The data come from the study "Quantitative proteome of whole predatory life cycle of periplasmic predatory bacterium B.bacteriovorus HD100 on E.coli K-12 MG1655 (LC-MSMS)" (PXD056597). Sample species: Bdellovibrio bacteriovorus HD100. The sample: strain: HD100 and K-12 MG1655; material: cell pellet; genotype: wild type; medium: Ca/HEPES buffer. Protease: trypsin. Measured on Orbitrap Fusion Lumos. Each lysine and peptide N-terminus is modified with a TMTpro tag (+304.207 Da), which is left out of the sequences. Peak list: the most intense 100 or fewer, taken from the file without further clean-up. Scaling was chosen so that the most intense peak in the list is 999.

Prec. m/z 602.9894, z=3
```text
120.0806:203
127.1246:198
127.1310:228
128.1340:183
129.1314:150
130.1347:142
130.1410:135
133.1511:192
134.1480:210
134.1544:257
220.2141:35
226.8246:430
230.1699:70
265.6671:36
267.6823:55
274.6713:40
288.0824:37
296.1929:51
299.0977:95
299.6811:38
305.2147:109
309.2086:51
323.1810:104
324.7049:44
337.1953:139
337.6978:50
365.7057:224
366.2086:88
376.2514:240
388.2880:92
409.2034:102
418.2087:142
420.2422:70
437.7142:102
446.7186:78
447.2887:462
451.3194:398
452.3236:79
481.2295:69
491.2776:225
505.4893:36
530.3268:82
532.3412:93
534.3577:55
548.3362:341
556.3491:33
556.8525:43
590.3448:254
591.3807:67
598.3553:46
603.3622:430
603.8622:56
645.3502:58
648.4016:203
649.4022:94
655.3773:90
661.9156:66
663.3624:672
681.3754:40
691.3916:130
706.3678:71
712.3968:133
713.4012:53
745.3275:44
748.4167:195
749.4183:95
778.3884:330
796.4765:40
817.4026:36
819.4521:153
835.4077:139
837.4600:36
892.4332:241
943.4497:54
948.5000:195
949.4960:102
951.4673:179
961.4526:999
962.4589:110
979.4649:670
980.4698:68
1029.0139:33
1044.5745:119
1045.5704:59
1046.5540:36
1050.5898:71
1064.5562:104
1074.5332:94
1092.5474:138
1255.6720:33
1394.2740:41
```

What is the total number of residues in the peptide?
The peptide has 12 residues.

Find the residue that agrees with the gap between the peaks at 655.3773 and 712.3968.
With a residue mass of 57.0215, glycine (G) matches the gap of 57.0195.

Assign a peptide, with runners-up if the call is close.
1. DAVTGAEFGGM(+15.99)K, 0.99

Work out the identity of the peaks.
120.08,Imm-F
127.12,reporter
127.13,reporter
128.13,reporter
129.13,reporter
130.13,reporter
130.14,reporter
133.15,reporter
134.15,reporter
134.15,reporter
267.68,y2-64^2
299.68,y2^2
305.21,whole tag
420.24,b1
451.32,y1
452.32,y1 isotope
491.28,b2
534.36,y2-64
590.34,b3
591.38,y3-64
598.36,y2
648.40,y4-64
649.40,y4-64 isotope
655.38,y3
691.39,b4
712.40,y4
713.40,y4 isotope
748.42,b5
749.42,b5 isotope
819.45,b6
948.50,b7
949.50,b7 isotope

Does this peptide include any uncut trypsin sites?
No.